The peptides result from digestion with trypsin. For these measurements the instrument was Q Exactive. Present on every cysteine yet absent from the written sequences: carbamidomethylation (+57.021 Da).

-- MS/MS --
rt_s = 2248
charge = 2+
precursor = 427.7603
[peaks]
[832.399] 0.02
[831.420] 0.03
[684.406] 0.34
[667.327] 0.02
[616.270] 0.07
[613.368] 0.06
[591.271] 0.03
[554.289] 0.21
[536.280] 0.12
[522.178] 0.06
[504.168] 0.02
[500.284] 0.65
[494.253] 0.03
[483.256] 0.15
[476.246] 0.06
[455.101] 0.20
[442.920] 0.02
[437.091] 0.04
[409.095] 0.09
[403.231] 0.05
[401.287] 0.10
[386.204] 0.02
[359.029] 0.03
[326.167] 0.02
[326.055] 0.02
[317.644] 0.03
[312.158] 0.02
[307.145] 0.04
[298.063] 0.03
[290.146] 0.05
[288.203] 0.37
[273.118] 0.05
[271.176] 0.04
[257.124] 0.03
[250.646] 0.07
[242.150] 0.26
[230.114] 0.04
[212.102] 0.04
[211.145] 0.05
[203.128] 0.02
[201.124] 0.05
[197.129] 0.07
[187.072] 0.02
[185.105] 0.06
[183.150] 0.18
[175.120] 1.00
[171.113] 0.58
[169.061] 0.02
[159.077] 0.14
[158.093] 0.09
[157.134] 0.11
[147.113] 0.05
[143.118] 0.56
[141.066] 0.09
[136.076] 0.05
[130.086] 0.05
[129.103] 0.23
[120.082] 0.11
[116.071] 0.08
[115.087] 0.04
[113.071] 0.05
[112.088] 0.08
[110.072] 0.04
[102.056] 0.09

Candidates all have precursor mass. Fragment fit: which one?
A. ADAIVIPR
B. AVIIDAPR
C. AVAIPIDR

C, that is, AVAIPIDR.

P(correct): 99%
Assignments: 112.088 [imm(R-NH3)], 143.118 [a2], 158.093 [y1-NH3], 171.113 [b2], 175.120 [y1], 183.150 [internal IP-CO], 211.145 [internal IP], 242.150 [b3], 250.646 [y4^2+], 273.118 [y2-NH3], 290.146 [y2], 386.204 [y3-NH3], 403.231 [y3], 483.256 [y4-NH3], 500.284 [y4], 613.368 [y5], 684.406 [y6]